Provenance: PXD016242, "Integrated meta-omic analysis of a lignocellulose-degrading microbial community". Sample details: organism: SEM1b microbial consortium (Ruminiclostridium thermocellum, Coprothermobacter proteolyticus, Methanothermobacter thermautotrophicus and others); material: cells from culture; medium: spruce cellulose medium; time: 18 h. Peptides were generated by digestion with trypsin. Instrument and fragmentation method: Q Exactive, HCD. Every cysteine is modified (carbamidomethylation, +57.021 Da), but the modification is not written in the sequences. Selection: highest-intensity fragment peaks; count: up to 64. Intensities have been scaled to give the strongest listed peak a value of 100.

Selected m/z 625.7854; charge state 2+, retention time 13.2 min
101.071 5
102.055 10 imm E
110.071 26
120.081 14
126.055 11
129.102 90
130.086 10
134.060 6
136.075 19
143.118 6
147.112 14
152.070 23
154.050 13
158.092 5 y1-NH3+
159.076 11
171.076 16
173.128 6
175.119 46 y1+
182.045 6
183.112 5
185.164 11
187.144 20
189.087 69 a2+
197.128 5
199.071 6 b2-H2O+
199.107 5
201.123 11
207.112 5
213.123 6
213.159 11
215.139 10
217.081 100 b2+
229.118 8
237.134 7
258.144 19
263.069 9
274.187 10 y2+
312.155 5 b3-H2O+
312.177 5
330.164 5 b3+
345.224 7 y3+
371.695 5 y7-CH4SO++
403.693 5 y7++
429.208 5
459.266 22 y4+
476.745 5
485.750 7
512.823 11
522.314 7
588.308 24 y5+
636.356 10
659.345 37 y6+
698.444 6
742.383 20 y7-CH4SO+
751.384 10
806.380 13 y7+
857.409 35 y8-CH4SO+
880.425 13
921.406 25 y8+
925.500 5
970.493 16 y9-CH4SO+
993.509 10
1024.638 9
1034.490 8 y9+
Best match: SELDM[+15.9949]AENAVR
How sure: 0.99
Alternative assignments: none
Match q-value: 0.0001
Species: Acetivibrio thermocellus
Neutral mass: 1249.556 Da
Order taken from the database: S1-E2